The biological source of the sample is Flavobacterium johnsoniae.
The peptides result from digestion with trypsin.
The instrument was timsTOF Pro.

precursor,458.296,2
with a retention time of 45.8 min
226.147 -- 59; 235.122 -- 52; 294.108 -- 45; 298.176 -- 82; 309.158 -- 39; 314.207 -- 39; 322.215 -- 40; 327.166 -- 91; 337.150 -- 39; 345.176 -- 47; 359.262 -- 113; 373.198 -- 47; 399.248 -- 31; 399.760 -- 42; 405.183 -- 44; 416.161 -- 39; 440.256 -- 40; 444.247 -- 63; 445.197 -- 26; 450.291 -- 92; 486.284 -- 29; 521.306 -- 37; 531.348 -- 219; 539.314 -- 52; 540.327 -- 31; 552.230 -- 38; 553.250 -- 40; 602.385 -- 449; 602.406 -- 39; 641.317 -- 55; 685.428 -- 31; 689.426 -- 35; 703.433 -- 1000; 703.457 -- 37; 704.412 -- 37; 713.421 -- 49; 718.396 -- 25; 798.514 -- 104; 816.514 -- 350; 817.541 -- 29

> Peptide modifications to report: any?
No, there is none to report.

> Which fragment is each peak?
359.262 [y3] | 531.348 [y5] | 602.385 [y6] | 703.433 [y7] | 816.514 [y8] | 314.207 [b3] | 486.284 [b5] | 685.428 [y7-H2O] | 798.514 [y8-H2O] | 399.760 [y8-H2O++] | 539.314 [b6-H2O] | 345.176 [int TATA]

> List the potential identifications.
VLTATAVLK - very high

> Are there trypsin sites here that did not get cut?
No missed cleavages.